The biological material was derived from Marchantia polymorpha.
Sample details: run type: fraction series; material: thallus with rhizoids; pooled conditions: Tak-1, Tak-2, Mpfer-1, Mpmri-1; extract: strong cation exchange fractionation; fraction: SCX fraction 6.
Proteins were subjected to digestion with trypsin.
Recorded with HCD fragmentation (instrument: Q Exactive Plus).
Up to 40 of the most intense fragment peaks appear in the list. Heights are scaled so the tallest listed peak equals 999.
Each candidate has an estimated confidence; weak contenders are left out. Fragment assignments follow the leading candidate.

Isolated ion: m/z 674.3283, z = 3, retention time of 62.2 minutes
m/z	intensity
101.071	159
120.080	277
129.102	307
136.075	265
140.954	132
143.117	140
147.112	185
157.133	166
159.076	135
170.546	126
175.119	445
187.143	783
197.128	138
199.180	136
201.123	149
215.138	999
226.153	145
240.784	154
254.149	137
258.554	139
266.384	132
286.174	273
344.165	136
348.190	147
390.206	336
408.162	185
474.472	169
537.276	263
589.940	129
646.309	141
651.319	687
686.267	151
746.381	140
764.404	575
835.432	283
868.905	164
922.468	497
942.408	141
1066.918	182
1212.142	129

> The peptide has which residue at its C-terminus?
The residue is arginine (R).

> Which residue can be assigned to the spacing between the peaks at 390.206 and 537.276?
Peak-to-peak difference 147.070; matches phenylalanine (F), residue mass 147.068.

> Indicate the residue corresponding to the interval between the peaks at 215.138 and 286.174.
Difference 71.036, in line with alanine (A) (residue mass 71.037).

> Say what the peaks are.
y1 +R (175.119); y3 +SQ (390.206); y4 +F (537.276); y5 +N (651.319); y6 +L (764.404); y7 +A (835.432); y8 +S (922.468); b2 +TL (215.138); b3 +A (286.174); y6-H2O (746.381); b2-H2O (197.128); a2 (187.143); internal SA (159.076); Q immonium (101.071); F immonium (120.080)

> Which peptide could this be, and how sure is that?
#1 TLAPSSQGNDQSALNFSQR	0.99

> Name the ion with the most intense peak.
Ion: b2. m/z: 215.138. Corresponds to the first 2 residues (TL), charge 1+.